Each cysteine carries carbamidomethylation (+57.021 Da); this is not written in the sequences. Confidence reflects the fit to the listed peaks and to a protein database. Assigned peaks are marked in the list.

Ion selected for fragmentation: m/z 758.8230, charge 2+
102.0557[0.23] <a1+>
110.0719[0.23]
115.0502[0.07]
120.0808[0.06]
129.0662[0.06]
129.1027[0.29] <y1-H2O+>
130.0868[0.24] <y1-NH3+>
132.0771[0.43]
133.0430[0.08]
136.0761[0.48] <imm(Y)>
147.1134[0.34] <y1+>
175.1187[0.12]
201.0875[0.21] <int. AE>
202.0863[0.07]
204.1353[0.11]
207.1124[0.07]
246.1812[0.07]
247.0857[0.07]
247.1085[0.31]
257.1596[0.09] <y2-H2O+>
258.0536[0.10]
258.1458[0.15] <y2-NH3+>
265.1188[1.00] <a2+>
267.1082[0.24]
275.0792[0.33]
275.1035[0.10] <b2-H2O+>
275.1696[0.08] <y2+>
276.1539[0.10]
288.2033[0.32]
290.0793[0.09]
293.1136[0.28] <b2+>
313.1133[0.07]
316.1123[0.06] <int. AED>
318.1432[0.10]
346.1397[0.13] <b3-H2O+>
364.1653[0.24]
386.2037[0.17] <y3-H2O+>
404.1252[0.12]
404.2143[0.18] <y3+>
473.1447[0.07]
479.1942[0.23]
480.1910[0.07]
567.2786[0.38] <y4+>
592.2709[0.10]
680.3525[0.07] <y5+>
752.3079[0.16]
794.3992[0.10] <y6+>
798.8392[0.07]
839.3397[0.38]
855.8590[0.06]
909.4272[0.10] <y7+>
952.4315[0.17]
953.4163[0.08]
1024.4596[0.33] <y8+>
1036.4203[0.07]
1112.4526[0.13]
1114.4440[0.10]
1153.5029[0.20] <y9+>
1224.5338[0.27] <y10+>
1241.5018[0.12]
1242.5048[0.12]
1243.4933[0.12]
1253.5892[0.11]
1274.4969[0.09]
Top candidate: EYAEDDNIYQ(+0.98)QK
Estimated probability: 90%
Other possibilities: EYAEDDNIYQQ(+0.98)K (10%)
The site of the modification is ambiguous.
PTMs: deamidation on Q10; Calculated monoisotopic mass: 1515.6365 Da; Protein: Ubiquitin thioesterase OTUB1 (OTUB1, Q96FW1); Location: 60-71; Species: Homo sapiens; Precursor neutral mass: 1515.631 Da

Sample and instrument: Taxon: Homo sapiens. The sample: material: cells; extract: HLA class I bound peptides (immunoprecipitation); fraction: SCX fraction 1. Tandem mass spectra were obtained by HCD.